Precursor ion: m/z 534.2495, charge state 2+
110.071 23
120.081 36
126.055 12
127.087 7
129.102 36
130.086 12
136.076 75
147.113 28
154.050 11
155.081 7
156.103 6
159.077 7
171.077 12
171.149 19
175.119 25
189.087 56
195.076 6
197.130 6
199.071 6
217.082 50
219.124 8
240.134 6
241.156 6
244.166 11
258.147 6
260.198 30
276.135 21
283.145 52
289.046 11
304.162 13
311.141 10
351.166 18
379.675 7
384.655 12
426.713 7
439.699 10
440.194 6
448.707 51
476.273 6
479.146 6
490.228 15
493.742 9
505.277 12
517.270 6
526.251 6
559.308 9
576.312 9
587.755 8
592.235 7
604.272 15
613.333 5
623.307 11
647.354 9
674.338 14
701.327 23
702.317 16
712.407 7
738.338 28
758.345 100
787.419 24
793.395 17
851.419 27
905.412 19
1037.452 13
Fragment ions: a2 at 189.087, b2 at 217.082, y1-H2O at 129.102, y2 at 260.198, y6 at 738.338, y1 at 147.113, y7 at 851.419, y7-CH4SO at 787.419, y6-CH4SO at 674.338, y1-NH3 at 130.086, y5 at 623.307, y5-CH4SO at 559.308, b5 at 592.235, y4 at 476.273, int. DM[Oxidation]TD at 479.146, b2-H2O at 199.071
Candidate peptides:
1. SEIDM[Oxidation]TDIK - 99%
Modifications: oxidation on M5
Monoisotopic mass: 1066.4852 Da
Precursor error: -0.7 ppm
Explained intensity: 30%
Cleavages seen: 6 of 8
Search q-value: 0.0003
Taxon: Drosophila melanogaster
Residues whose order the peaks leave open: S1-E2, T6-D7

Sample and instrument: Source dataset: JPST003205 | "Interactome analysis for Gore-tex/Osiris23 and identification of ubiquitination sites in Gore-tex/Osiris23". In terms of species, the sample is from Drosophila melanogaster. Conditions of this sample: strain: Schneider 2 (S2) cells; material: cultured cells; medium: Sf-900II serum-free medium. Proteins were digested with trypsin.